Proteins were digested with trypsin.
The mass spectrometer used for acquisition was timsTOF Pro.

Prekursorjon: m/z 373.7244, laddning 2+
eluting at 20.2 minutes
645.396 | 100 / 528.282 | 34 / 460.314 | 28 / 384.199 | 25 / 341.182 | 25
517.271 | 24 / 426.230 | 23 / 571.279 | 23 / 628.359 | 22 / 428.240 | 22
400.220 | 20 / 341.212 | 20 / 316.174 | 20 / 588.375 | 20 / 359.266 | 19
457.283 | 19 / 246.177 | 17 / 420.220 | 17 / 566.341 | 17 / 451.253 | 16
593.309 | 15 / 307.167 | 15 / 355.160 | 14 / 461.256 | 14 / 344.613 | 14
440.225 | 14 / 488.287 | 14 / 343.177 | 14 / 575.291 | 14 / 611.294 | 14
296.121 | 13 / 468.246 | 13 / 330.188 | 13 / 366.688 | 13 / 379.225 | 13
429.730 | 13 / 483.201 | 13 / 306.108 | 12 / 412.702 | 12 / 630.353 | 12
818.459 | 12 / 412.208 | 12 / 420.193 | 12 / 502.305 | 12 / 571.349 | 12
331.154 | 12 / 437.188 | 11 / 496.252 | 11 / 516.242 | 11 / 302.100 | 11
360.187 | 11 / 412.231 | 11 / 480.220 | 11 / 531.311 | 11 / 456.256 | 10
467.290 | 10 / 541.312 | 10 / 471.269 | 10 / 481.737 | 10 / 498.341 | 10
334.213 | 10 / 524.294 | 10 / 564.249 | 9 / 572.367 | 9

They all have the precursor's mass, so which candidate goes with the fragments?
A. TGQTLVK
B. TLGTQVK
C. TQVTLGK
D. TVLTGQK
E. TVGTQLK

Best fit: A
b and y ions that find a matching peak: 5 for A, 2 for B, 1 for C, 1 for D and 1 for E.

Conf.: very strong, 98%
Peak assignments:
  246.177 y2
  359.266 y3
  460.314 y4
  588.375 y5
  645.396 y6
  571.349 y5-NH3
  628.359 y6-NH3
  400.220 int. GQTL